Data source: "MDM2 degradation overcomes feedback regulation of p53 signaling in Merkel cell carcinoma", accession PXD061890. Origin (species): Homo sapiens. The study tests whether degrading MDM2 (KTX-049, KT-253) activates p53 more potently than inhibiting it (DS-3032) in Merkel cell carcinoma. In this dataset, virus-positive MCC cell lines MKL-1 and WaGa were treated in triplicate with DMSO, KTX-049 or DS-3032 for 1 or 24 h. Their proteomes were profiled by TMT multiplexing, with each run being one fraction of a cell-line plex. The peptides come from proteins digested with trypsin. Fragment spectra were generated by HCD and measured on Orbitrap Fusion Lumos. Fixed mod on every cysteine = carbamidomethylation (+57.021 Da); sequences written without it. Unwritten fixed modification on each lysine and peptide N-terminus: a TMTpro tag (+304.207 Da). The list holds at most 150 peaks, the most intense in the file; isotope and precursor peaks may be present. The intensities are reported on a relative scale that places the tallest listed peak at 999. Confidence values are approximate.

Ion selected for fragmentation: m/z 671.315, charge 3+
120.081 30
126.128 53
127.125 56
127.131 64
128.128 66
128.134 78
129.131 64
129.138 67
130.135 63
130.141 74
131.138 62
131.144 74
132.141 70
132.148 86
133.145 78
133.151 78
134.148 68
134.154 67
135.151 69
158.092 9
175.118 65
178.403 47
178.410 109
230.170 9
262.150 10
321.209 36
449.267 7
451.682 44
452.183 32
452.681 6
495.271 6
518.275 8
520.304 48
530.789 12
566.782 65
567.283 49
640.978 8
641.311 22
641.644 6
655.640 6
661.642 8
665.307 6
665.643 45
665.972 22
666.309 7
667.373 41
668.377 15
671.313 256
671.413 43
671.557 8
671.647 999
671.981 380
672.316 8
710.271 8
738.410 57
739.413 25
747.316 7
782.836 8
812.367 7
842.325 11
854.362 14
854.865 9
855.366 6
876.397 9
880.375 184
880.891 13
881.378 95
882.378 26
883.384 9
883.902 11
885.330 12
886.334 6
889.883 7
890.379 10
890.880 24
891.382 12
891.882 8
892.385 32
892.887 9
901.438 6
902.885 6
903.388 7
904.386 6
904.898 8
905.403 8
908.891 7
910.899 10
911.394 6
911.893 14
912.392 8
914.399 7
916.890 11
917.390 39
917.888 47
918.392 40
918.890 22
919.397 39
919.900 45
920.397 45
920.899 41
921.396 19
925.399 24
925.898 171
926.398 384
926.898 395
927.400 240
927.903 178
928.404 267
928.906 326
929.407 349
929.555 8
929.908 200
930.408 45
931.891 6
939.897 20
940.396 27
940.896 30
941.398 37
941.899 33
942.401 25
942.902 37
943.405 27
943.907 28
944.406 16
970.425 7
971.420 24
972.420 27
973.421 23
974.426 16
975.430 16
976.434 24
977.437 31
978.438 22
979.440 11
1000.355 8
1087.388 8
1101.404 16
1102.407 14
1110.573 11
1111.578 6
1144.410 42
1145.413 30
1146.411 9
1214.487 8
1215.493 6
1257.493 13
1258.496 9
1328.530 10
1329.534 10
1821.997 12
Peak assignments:
m/z 175.118: y1 +R
m/z 262.150: y2 +S
m/z 710.271: y5 +CCQ
m/z 880.375: y7 +GL
m/z 449.267: b2 +GS
m/z 520.304: b3 +A
m/z 667.373: b4 +F
m/z 738.410: b5 +A
m/z 158.092: y1-NH3
m/z 1000.355: y8-NH3
m/z 1087.388: y9-NH3
m/z 1144.410: y10-NH3
m/z 1257.493: y11-NH3
m/z 1328.530: y12-NH3
m/z 665.307: precursor-H2O+++
m/z 665.643: precursor-NH3+++
m/z 671.313: precursor+++
m/z 120.081: imm. F
m/z 126.128: reporter
m/z 127.125: reporter
m/z 127.131: reporter
m/z 128.128: reporter
m/z 128.134: reporter
m/z 129.131: reporter
m/z 129.138: reporter
m/z 130.135: reporter
m/z 130.141: reporter
m/z 131.138: reporter
m/z 131.144: reporter
m/z 132.141: reporter
m/z 132.148: reporter
m/z 133.145: reporter
m/z 133.151: reporter
m/z 134.148: reporter
m/z 134.154: reporter
m/z 135.151: reporter
m/z 665.972: precursor-NH3+++ isotope
m/z 666.309: precursor-NH3+++ 2nd isotope
m/z 668.377: b4 isotope
m/z 739.413: b5 isotope
m/z 881.378: y7 isotope
m/z 882.378: y7 2nd isotope
m/z 883.384: y7 3rd isotope
m/z 1145.413: y10-NH3 isotope
m/z 1146.411: y10-NH3 2nd isotope
m/z 1258.496: y11-NH3 isotope
m/z 1329.534: y12-NH3 isotope
Match: GSAFAIGSDGLCCQSR with a sodium ion in place of a proton (+21.982 Da) (unlocalised)
Estimated probability: 90%
Protein match: ATP-dependent RNA helicase DDX1 (DDX1, Q92499)
Location: 99-114
Measured neutral mass: 2010.923 Da